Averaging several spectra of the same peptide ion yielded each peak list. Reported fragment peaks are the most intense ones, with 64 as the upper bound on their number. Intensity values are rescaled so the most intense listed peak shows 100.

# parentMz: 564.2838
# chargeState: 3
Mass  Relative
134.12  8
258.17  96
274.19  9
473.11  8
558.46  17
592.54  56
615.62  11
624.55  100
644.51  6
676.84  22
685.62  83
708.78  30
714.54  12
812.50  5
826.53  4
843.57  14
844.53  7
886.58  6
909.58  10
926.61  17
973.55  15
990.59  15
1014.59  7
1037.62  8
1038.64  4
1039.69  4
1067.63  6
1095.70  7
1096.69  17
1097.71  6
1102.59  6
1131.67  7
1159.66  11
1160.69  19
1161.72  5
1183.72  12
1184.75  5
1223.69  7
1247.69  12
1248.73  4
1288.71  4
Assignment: AWWSGLM(+15.99)ERPSVQK
Match probability: 99%
Mods: oxidation on M7
Calculated mass: 1689.8297 Da
Source protein: Glutathione S-transferase 1 (GST1, P12653)
Taxon: Zea mays
Order not shown by the fragments: A1-W2, G5-L6, R9-V12, Q13-K14
Matched peaks: 258.17 b2, 615.62 y11-H2O²⁺ or b10²⁺, 624.55 y11²⁺, 708.78 b12²⁺, 714.54 y6, 826.53 y7-NH3, 843.57 y7, 844.53 y7 13C, 973.55 y8-NH3, 990.59 y8, 1160.69 y10, 1161.72 y10 13C, 1247.69 y11, 1248.73 y11 13C

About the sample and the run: Origin (species): Zea mays. Fragmentation was done with HCD. Fragment masses are of low resolution, good to about 0.5 m/z.